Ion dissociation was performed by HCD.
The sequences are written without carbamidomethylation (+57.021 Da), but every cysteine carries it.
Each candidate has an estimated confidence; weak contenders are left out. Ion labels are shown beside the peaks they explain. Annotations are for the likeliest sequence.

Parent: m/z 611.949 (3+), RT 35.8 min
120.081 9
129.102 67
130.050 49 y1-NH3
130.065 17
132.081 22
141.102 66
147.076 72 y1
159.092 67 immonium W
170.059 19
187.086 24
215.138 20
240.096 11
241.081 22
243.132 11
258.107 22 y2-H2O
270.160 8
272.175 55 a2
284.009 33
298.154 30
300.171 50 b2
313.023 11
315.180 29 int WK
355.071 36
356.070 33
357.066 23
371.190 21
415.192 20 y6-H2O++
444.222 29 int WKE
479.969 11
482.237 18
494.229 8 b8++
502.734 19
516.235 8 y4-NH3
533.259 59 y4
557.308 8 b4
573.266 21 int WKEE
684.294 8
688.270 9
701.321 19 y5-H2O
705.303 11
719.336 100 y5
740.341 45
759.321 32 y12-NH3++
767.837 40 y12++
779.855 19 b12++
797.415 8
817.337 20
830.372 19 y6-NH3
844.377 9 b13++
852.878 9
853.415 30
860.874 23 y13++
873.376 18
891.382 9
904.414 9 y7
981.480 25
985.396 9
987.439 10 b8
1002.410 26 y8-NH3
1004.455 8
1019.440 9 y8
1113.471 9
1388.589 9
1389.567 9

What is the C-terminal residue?
Glutamine, i.e. Q.

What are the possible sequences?
LWKEEEDGQWKEEQ - high

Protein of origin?
Protein SEC13 homolog (SEC13, P55735), residues 193 to 206.